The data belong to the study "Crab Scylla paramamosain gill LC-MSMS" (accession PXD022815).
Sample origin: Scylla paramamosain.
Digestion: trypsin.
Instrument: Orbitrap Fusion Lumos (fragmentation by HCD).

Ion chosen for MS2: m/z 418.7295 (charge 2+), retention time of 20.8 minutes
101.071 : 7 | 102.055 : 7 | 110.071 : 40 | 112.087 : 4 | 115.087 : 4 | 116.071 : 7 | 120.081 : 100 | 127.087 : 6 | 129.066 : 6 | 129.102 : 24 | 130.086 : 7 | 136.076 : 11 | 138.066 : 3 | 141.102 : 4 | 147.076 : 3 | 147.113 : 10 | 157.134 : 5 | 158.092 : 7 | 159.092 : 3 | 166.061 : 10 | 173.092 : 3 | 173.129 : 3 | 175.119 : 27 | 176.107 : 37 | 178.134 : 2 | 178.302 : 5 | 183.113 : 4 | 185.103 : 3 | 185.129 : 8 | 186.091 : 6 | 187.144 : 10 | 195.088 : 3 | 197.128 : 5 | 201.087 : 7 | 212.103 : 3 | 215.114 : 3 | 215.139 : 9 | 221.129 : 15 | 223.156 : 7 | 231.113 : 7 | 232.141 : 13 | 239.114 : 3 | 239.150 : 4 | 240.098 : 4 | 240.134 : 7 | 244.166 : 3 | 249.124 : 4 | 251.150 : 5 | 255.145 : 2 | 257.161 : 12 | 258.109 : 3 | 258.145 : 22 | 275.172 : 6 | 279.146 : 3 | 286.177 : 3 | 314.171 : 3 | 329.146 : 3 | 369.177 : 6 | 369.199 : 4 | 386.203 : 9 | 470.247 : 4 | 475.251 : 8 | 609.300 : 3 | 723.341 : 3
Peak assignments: 147.113 [y1 +K], 275.172 [y2 +Q], 475.251 [y4 +AE], 249.124 [b2 +FT], 129.102 [y1-H2O], 130.086 [y1-NH3], 257.161 [y2-H2O], 258.145 [y2-NH3], 386.203 [y3-H2O], 231.113 [b2-H2O], 221.129 [a2], 286.177 [int TLA], 314.171 [int LAE], 329.146 [int AEQ], 101.071 [immonium Q], 102.055 [immonium E], 120.081 [immonium F]
Potential peptides:
1. FTLAEQK, probability 95%
Chemical formula: C38H61N9O12
Matched intensity: 43%
Bonds covered: 4 of 6
Species: Scylla paramamosain
Observed mass: 835.444 Da
Residues the ladder does not order: F1-T2, A4-E5